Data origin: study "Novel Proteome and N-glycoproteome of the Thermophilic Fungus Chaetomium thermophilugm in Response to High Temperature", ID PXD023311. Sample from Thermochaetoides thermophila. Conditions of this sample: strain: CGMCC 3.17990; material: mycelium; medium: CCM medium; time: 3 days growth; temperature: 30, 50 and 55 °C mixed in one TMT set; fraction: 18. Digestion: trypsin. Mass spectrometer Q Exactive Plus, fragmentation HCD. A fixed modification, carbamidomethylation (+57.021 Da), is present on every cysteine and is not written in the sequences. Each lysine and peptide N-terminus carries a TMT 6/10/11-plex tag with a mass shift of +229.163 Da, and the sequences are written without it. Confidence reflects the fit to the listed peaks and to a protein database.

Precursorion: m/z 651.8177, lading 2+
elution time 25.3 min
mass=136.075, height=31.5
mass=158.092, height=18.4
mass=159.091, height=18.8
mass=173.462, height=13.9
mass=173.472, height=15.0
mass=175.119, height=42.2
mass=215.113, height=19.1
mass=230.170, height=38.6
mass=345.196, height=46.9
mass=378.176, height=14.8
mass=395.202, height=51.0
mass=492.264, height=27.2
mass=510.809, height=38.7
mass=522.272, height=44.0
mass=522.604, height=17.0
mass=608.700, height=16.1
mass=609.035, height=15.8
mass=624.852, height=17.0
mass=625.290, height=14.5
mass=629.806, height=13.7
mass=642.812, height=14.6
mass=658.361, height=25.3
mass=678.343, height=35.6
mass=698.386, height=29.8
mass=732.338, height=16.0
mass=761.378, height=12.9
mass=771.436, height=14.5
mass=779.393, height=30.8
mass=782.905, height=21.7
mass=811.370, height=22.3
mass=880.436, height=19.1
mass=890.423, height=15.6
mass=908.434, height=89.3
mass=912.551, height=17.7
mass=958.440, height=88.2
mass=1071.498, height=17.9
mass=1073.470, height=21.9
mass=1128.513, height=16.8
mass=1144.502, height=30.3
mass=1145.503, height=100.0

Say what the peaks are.
- y(1) +R, 175.119
- y(3) +YG, 395.202
- y(5) +TE, 625.290
- y(6) +W, 811.370
- y(7) +F, 958.440
- b(1) +D, 345.196
- b(2) +F, 492.264
- b(3) +W, 678.343
- b(4) +T, 779.393
- b(5) +E, 908.434
- b(6) +Y, 1071.498
- b(7) +G, 1128.513
- y(1)-NH3, 158.092
- y(2)-NH3, 215.113
- y(3)-NH3, 378.176
- b(4)-H2O, 761.378
- b(5)-H2O, 890.423
- a(5), 880.436
- precursor-H2O^2+, 642.812
- imm(Y), 136.075
- imm(W), 159.091
- intact tag, 230.170

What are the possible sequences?
DFWTEYGR
Confidence: 99%

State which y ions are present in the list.
y1, y3, y5, y6 and y7.

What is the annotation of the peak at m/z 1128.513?
m/z 1128.513 is b(7): the first 7 residues (DFWTEYG), charge 1+.

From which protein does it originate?
Phosphoglucomutase (CTHT_0010310, G0S0K2, Chaetomium thermophilum), residues 412 to 419.

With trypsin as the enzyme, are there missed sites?
The peptide contains none.